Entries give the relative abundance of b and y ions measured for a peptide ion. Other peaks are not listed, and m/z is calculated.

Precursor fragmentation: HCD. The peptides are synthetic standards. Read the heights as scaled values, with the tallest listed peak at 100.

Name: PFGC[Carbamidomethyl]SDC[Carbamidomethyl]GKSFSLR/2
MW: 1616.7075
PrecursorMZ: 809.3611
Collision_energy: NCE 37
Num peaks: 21
175.119 48 y1
245.128 37 b2
288.203 14 y2
302.150 30 b3
375.235 21 y3
477.745 10 y8 2+
522.303 13 y4
535.258 11 y9 2+
549.213 8 b5
609.336 57 y5
658.790 16 y11 2+
687.300 26 y12 2+
737.430 22 y6
760.835 23 y13 2+
794.452 39 y7
954.483 100 y8
1069.510 36 y9
1156.542 58 y10
1316.572 24 y11
1373.594 86 y12
1520.662 32 y13

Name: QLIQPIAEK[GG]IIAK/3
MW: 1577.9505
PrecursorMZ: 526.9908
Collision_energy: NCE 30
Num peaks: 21
147.113 15 y1
218.150 23 y2
242.150 34 b2
331.234 13 y3
343.732 2 y5 2+
355.234 13 b3
408.253 4 y6 2+
443.771 17 y7 2+
483.293 37 b4
500.313 3 y8 2+
548.840 93 y9 2+
580.345 12 b5
612.869 4 y10 2+
686.456 18 y5
693.429 3 b6
764.466 1 b7
815.499 25 y6
886.536 100 y7
893.509 1 b8
999.620 6 y8
1096.672 15 y9

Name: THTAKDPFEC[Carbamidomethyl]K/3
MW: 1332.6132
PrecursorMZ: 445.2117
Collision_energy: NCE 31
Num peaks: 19
147.113 23 y1
239.114 82 b2
307.143 49 y2
327.664 28 b6 2+
340.162 16 b3
340.657 88 y5 2+
376.190 3 b7 2+
411.199 8 b4
436.186 25 y3
462.218 12 y7 2+
497.737 8 y8 2+
514.246 4 b9 2+
539.294 2 b5
548.261 32 y9 2+
583.254 47 y4
654.321 8 b6
680.307 100 y5
795.334 19 y6
923.429 11 y7

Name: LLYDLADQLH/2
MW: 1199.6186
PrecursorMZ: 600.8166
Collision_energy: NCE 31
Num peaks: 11
156.077 34 y1
227.175 58 b2
269.161 20 y2
397.219 12 y3
505.266 9 b4
512.246 23 y4
583.283 48 y5
696.367 41 y6
811.394 56 y7
974.458 100 y8
1087.542 13 y9

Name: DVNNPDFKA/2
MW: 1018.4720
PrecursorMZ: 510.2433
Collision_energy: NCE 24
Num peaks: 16
215.103 56 b2
218.150 19 y2
289.153 2 y5 2+
329.146 15 b3
346.174 2 y6 2+
365.218 14 y3
403.196 16 y7 2+
443.188 20 b4
452.730 2 y8 2+
465.719 3 b8 2+
480.245 4 y4
577.298 71 y5
655.268 4 b6
691.341 28 y6
802.337 6 b7
805.384 100 y7